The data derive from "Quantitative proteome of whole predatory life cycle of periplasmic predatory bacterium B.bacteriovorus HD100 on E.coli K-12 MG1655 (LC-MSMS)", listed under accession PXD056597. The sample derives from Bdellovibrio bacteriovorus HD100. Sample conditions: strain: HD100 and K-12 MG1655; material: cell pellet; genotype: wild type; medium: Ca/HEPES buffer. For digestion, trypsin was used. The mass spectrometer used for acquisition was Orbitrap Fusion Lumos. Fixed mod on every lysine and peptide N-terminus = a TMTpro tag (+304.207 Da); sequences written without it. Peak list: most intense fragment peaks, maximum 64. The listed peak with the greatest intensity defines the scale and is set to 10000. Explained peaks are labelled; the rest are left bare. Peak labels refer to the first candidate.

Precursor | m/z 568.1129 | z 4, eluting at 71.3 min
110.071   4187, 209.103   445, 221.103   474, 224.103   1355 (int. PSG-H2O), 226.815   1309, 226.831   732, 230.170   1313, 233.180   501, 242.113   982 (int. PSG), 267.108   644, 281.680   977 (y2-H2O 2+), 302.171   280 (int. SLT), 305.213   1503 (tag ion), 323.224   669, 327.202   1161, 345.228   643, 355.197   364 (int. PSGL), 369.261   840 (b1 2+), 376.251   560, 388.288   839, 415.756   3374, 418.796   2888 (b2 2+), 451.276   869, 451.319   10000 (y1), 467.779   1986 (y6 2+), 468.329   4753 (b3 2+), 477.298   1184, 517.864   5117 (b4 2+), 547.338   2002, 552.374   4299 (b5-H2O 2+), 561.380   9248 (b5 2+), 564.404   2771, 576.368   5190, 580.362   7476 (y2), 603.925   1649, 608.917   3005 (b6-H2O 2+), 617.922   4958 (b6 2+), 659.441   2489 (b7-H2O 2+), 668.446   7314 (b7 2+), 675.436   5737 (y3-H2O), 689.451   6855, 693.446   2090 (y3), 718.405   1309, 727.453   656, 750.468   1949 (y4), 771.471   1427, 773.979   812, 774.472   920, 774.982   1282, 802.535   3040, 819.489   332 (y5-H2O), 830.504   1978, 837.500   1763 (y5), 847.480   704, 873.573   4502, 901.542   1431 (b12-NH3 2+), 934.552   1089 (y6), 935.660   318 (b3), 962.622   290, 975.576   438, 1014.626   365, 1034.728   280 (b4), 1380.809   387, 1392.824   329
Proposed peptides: {"KVVVSLTPSGLEK": "99%"}
Precursor mass error: -0.6 ppm
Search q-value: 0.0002
Protein match: Transcriptional regulator (Bd1425, Q6MN38)
Protein positions: 81-93
Neutral mass: 2268.422 Da
Residues the ladder does not order: none